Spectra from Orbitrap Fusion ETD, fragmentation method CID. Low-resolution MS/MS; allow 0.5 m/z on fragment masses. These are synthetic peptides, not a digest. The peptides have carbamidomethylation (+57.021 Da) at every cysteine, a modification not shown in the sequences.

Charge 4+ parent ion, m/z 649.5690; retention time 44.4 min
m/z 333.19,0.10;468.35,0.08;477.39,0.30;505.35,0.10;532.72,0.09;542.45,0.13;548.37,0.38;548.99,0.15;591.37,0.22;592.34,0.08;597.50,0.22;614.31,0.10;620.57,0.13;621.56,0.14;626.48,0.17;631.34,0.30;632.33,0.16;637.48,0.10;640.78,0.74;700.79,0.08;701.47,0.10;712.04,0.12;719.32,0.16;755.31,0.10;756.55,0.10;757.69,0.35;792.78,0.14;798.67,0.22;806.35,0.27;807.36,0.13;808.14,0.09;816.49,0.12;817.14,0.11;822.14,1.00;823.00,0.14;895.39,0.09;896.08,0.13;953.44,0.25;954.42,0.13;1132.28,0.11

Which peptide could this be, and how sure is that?
MATQGHLTFKDVAIEFSQEEWK (firm)

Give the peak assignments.
333.19 -> y2, 477.39 -> y7++, 548.37 -> b15+++, 591.37 -> y4, 592.34 -> y4 isotope, 700.79 -> b13++, 719.32 -> y5, 755.31 -> b20+++, 757.69 -> b14++, 798.67 -> y20+++, 806.35 -> y6, 807.36 -> y6 isotope, 822.14 -> b15++, 895.39 -> b16++, 953.44 -> y7, 954.42 -> y7 isotope, 1132.28 -> b20++

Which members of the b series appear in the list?
b13, b14, b15, b16 and b20.

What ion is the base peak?
The ion observed at m/z 822.14 is b15++. It represents the first 15 residues (MATQGHLTFKDVAIE), charge 2+.